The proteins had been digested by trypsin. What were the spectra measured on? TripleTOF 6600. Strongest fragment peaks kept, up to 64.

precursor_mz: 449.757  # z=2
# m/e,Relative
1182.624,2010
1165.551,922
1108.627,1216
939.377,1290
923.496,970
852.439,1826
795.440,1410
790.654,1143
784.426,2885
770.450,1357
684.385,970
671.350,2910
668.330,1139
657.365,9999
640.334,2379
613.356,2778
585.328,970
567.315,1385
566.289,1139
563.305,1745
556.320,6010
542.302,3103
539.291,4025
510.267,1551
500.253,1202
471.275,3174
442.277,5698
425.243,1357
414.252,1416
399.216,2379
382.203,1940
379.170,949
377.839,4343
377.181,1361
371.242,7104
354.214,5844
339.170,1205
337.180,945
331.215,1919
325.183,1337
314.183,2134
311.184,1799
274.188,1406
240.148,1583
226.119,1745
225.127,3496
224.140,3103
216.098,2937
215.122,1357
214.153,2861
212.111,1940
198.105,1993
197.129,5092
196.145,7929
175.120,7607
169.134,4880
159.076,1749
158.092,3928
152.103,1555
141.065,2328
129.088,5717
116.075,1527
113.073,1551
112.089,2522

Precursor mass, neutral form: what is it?
With 1.00728 as the proton mass, (m/z − 1.00728) × 2 = 897.499 Da.

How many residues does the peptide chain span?
The peptide has 8 residues.

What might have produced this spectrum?
  QLTNAPVR: almost certain, 99%

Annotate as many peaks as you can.
y1-NH3 (158.092), int. PV-CO (169.134), y1 (175.120), int. PV (197.129), a2 (214.153), int. TN (216.098), b2-H2O (224.140), b2-NH3 (225.127), y2 (274.188), b3-H2O (325.183), y3-NH3 (354.214), y3 (371.242), y4 (442.277), b5-H2O (510.267), y5-NH3 (539.291), y5 (556.320), y6-NH3 (640.334), y6 (657.365), y7 (770.450)

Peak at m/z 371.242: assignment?
At m/z 371.242 the ion is y3, which denotes the last 3 residues (PVR), charge 1+.

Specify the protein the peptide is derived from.
Zn-dependent hydrolases, including glyoxylases (Cgl0290, Q8NTL6), residues 95 to 102.